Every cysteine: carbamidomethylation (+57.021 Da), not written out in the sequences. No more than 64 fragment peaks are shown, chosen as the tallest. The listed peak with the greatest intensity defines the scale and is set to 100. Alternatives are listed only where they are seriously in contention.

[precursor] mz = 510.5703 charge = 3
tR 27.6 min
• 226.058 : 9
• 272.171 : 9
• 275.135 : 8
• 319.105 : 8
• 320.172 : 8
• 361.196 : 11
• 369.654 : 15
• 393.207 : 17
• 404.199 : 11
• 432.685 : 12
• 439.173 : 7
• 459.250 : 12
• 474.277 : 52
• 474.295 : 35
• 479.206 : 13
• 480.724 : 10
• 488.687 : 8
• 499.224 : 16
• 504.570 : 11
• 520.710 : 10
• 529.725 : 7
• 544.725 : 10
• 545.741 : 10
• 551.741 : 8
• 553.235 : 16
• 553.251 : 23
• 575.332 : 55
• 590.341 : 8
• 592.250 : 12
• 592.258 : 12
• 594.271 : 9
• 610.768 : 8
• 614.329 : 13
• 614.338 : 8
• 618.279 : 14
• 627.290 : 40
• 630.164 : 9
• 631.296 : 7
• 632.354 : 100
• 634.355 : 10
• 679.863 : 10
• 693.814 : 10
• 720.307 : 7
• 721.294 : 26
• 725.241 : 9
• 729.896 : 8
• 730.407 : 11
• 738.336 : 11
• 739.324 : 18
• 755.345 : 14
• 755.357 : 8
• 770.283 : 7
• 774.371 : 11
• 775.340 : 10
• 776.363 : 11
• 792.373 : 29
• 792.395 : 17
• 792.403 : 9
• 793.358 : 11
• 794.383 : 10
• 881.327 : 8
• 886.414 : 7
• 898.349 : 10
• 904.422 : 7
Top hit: KYTCGQCGTIWR (99%)
Mass error: -1.6 ppm; Share of listed intensity explained: 46%; Backbone bonds with an ion: 7 of 11; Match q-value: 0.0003; From protein: Uncharacterized protein (NEF87_004098, A0ABY6HWA7); Residues: 46-57; Precursor neutral mass: 1528.689 Da; Residues whose order the peaks leave open: K1-T3, G5-Q6, W11-R12
Peak labels:
  275.14 b2-17
  319.11 int TCG
  361.20 y2
  393.21 b3
  474.28 y3
  480.72 y8-17^2
  504.57 precursor-18^3
  553.25 b4
  575.33 y4
  592.26 b5-18
  610.77 y10-18^2
  614.34 y5-18
  632.35 y5
  720.31 b6-18
  721.29 b6-17
  738.34 b6
  774.37 y6-18
  775.34 y6-17
  792.37 y6
  881.33 b7-17
  898.35 b7

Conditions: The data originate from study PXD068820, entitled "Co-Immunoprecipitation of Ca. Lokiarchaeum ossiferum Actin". The sample was obtained from Candidatus Lokiarchaeum ossiferum. Recorded for this sample: material: formaldehyde-crosslinked cell lysate; treatment: anti-Lokiactin antibody pull-down; extract: immunoprecipitation, on-bead digest. enzyme=trypsin. The instrument was timsTOF HT.